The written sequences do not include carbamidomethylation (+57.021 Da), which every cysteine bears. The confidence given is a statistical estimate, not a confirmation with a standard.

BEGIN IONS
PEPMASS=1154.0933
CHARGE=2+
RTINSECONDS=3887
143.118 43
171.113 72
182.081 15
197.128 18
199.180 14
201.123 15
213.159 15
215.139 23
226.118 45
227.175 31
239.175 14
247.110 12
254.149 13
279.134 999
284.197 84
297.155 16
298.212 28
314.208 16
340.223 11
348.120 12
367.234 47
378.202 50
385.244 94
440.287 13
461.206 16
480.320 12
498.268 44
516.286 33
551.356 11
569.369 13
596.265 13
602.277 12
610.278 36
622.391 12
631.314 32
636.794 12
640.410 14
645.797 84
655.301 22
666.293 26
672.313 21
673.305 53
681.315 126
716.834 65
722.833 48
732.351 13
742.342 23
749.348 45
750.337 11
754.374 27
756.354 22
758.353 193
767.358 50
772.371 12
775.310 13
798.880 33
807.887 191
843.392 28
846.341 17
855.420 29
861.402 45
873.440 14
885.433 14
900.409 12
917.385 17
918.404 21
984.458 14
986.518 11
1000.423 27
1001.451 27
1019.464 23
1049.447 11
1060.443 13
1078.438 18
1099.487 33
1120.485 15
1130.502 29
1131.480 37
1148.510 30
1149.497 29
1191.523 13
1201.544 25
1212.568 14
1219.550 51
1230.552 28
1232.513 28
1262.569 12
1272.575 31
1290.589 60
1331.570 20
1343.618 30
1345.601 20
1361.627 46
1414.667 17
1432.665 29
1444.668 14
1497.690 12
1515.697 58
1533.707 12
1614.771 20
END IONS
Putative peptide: AVLTMDETGTEAAAATVLLAVPY, 99%
Modifications: none
Molecular formula: C102H167N23O35S
Precursor error: +0.2 ppm
Protein's organism: Mus musculus
Observed mass: 2306.172 Da
Peptide ends: one end was not made by the enzyme
Stretches of unproven order: A1-V2, E7-T8, G9-T10, V17-A20
Peak assignments:
mz,ion
143.12,a2
171.11,b2
182.08,y1
197.13,internal VP
199.18,internal LL-28
201.12,internal TV
213.16,internal VL
215.14,internal LT
227.18,internal LL
279.13,y2
284.20,b3
298.21,internal LLA
314.21,internal VLT
348.12,internal TMD
367.23,b4-18
378.20,y3
385.24,b4
461.21,internal LTMD
516.29,b5
631.31,b6
742.34,b7-18
843.39,b8-18
861.40,b8
900.41,b9-18
1001.45,b10-18
1019.46,b10
1130.50,b11-18
1148.51,b11
1201.54,b12-18
1219.55,b12
1272.58,b13-18
1290.59,b13
1343.62,b14-18
1361.63,b14
1432.67,b15
1515.70,b16-18
1533.71,b16
1614.77,b17-18

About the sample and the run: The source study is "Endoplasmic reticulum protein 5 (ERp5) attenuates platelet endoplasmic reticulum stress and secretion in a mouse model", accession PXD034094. The sample originates from Mus musculus. The digestion used trypsin. Setup: Q Exactive HF, HCD.